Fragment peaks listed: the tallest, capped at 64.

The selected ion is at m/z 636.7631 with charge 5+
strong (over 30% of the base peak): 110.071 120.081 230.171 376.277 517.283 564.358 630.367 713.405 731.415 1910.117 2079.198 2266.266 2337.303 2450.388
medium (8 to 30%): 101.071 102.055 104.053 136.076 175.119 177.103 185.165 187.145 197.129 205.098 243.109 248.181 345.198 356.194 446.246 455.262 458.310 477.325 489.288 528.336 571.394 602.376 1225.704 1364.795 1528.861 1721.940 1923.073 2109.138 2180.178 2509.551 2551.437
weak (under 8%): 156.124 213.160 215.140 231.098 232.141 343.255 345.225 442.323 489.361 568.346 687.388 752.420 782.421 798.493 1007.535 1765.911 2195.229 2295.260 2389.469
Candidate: [+229.1629]-DTALTIAADK[+229.1629]GHYK[+229.1629]FC[+57.0215]ELLIGR
Certainty: confident
Close rivals: n/a
Molecular formula: C135[13C]12H238N33[15N]3O39S | Monoisotopic mass: 3178.7781 Da | Precursor mass error: +0.3 ppm | Intensity explained: 45% | Bonds covered: 14 of 21 | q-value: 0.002 | Protein match: Ankyrin repeat domain-containing protein 17 (ANKRD17, O75179) | Protein positions: 1321-1342 | Stretches of unproven order: I6-D9, G11-Y13, F15-E17
Fragment matches: 230.171 -> intact tag; 517.283 -> b3; 731.415 -> b5; 630.367 -> b4; 110.071 -> imm(H); 120.081 -> imm(F); 713.405 -> b5-H2O; 2079.198 -> y13; 175.119 -> y1; 446.246 -> b2; 136.076 -> imm(Y); 489.288 -> a3; 1364.795 -> y9; 602.376 -> a4; 1721.940 -> y12; 102.055 -> imm(E); 345.198 -> b1; 571.394 -> y5; 458.310 -> y4; 232.141 -> y2; 345.225 -> y3; 1007.535 -> y8

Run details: Sample: Homo sapiens. Recorded for this sample: strain: iPSC line with NKX2-1 GFP and SFTPC tdTomato reporters; material: iPSC-derived alveolar epithelial type 2 cells; genotype: doxycycline-inducible KRAS G12D in AAVS1; extract: whole proteome; tmt mix: doxycycline vs vehicle. Protein cleavage by trypsin. For these measurements the instrument was Q Exactive HF-X. Processing: isotope clusters collapsed and converted to charge 1; other peaks left as measured.